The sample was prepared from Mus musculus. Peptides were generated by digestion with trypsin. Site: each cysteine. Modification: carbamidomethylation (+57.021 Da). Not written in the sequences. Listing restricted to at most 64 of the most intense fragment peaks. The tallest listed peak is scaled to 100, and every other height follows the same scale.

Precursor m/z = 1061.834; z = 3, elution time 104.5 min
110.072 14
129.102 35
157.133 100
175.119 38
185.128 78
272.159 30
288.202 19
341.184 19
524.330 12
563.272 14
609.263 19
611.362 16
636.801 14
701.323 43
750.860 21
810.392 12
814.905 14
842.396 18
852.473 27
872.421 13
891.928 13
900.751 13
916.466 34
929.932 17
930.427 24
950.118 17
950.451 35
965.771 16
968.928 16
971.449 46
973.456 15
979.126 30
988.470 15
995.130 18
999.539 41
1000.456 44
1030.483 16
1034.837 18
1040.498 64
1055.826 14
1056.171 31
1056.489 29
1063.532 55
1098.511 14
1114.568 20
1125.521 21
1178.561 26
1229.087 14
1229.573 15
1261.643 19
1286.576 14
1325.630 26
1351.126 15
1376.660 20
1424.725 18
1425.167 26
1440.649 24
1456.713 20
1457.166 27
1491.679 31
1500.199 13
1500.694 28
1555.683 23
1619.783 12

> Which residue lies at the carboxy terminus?
That is arginine (R).

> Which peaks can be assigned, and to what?
175.119: y1; 288.202: y2; 524.330: y4; 611.362: y5; 916.466: y8; 1063.532: y9; 1178.561: y10; 1325.630: y11; 1440.649: y12; 1555.683: y13; 842.396: y14^2+; 891.928: y15^2+; 1098.511: y18^2+; 1286.576: y21^2+; 1500.199: y25^2+; 1000.456: y25^3+; 185.128: b2; 272.159: b3; 988.470: b9; 1125.521: b10; 563.272: b10^2+; 636.801: b11^2+; 701.323: b12^2+; 1500.694: b13; 750.860: b13^2+; 814.905: b14^2+; 872.421: b15^2+; 929.932: b16^2+; 852.473: y8-CH4SO; 999.539: y9-CH4SO; 1114.568: y10-CH4SO; 1376.660: y12-CH4SO; 1619.783: y14-CH4SO; 810.392: y14-CH4SO^2+; 1491.679: y25-NH3^2+; 971.449: b9-NH3; 157.133: a2; 1040.498: p-CH4SO^3+; 1055.826: p-H2O^3+; 341.184: int. PDK; 110.072: immonium H; 930.427: b16^2+ isotope

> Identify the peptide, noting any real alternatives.
AISPDKDNFHFEVKDDFDFGTM(+15.99)SHVIR
Assignment confidence: 0.99